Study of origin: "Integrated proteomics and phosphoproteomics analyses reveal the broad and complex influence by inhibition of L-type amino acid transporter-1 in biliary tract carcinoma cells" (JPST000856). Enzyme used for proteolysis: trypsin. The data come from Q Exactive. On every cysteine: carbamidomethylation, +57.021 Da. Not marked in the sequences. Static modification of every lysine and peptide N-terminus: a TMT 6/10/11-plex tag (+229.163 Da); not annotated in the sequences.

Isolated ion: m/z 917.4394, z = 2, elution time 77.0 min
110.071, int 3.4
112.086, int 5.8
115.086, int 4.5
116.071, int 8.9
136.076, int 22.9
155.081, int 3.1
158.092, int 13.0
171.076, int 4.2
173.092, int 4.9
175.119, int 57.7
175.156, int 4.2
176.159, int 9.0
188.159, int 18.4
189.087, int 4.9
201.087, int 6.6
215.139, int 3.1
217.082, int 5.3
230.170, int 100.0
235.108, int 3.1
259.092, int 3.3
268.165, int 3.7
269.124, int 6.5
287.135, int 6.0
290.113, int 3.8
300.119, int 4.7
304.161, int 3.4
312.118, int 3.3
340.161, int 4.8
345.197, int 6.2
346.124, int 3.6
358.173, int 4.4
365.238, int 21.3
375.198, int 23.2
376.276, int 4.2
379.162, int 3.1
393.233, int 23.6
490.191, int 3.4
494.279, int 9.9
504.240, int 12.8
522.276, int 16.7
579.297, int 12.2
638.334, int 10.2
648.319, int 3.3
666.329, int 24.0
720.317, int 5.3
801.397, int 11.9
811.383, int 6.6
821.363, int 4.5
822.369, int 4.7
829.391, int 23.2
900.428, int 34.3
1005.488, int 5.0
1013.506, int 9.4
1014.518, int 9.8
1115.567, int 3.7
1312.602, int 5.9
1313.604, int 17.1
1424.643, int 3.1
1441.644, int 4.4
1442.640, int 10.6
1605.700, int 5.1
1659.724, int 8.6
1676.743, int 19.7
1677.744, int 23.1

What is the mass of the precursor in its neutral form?
It is 1832.864 Da, since (m/z − 1.00728) × 2 gives that value.

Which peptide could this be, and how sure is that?
YEGSYALTSEEAER
Estimated probability: 99%
Runners-up: n/a

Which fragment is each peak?
175.12: y1
304.16: y2
375.20: y3
504.24: y4
720.32: y6
821.36: y7
1005.49: y9
1312.60: y12
1441.64: y13
393.23: b1
522.28: b2
579.30: b3
666.33: b4
829.39: b5
900.43: b6
1013.51: b7
158.09: y1-NH3
287.14: y2-NH3
358.17: y3-NH3
648.32: b4-H2O
811.38: b5-H2O
365.24: a1
494.28: a2
638.33: a4
801.40: a5
171.08: internal TS-H2O
173.09: internal EA-CO
189.09: internal TS
201.09: internal EA
215.14: internal LT
217.08: internal SE
235.11: internal YA
259.09: internal EE
346.12: internal SEE
379.16: internal GSYA
112.09: imm R-NH3
136.08: imm Y
230.17: tag ion
822.37: y7 iso1
1014.52: b7 iso1

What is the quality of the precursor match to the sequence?
The mass error is +0.6 ppm, as the calculated m/z is 917.4388.

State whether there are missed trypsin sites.
None.

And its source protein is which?
Caveolae-associated protein 2 (CAVIN2, O95810), residues 395 to 408.

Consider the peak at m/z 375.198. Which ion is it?
The ion observed at m/z 375.198 is y3. It represents the last 3 residues (AER), charge 1+.